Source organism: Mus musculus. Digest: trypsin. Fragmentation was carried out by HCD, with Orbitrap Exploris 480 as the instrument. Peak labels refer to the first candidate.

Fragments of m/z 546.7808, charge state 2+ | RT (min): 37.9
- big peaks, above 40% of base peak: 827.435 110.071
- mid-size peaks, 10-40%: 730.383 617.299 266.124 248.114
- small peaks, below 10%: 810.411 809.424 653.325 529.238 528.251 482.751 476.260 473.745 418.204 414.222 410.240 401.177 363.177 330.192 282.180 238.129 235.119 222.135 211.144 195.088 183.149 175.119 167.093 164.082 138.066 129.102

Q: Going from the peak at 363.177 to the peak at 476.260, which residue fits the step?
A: The spacing of 113.083 matches leucine or isoleucine (L/I), whose residue mass is 113.084.

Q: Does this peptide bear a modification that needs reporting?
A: No, none to report.

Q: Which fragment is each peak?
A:
m/z 175.119: y1
m/z 418.204: y3
m/z 617.299: y5
m/z 730.383: y6
m/z 827.435: y7
m/z 414.222: y7++
m/z 482.751: y8++
m/z 266.124: b3
m/z 363.177: b4
m/z 476.260: b5
m/z 401.177: y3-NH3
m/z 528.251: y4-H2O
m/z 529.238: y4-NH3
m/z 809.424: y7-H2O
m/z 810.411: y7-NH3
m/z 473.745: y8-H2O++
m/z 248.114: b3-H2O
m/z 238.129: a3
m/z 167.093: internal-GH-CO
m/z 183.149: internal-PL-CO
m/z 195.088: internal-GH
m/z 211.144: internal-PL
m/z 235.119: internal-HP
m/z 282.180: internal-PLA
m/z 410.240: internal-PLAQ
m/z 653.325: internal-PLAQNE
m/z 110.071: H immonium

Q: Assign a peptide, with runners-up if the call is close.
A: AGHPLAQNER, 99%

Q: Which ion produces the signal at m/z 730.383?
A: You are looking at y6 at m/z 730.383, which corresponds to the last 6 residues (LAQNER), charge 1+.